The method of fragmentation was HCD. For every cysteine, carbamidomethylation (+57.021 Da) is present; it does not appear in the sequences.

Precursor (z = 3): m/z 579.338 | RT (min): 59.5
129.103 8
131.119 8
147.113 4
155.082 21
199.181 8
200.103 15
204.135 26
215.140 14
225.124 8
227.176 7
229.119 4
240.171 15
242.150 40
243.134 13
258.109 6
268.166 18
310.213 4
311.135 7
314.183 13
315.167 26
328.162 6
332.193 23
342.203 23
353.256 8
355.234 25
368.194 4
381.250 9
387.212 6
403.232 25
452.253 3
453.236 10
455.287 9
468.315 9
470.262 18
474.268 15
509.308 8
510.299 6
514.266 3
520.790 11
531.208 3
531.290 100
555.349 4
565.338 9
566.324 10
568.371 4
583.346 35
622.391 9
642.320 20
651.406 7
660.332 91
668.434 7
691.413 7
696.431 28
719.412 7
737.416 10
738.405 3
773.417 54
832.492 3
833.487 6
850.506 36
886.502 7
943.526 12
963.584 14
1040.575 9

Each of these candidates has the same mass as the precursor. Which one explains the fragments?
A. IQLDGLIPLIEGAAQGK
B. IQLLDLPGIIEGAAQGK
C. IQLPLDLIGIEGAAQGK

The answer is IQLLDLPGIIEGAAQGK, option B. Matched b and y ion counts: 15 for A, 20 for B and 13 for C.

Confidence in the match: 99%
Peak annotations: y1 147.113, y2 204.135, y3 332.193, y4 403.232, y5 474.268, y6 531.290, y7 660.332, y8 773.417, y8²⁺ 387.212, y9 886.502, y10 943.526, y11 1040.575, y11²⁺ 520.790, b2 242.150, b3 355.234, b4 468.315, b5 583.346, b6 696.431, b8 850.506, b9 963.584, y1-H2O 129.103, y3-H2O 314.183, y3-NH3 315.167, y6-NH3 514.266, y7-H2O 642.320, b2-NH3 225.124, b5-H2O 565.338, b5-NH3 566.324, b8-H2O 832.492, a5 555.349, a6 668.434, int. PG 155.082, int. LL-CO 199.181, int. AQ 200.103, int. IE-CO 215.140, int. LL 227.176, int. LD 229.119, int. IE 243.134, int. EGA 258.109, int. LPG 268.166, int. GAAQ 328.162, int. LLD 342.203, int. LPGI 381.250, int. LLDL 455.287, int. QLLD 470.262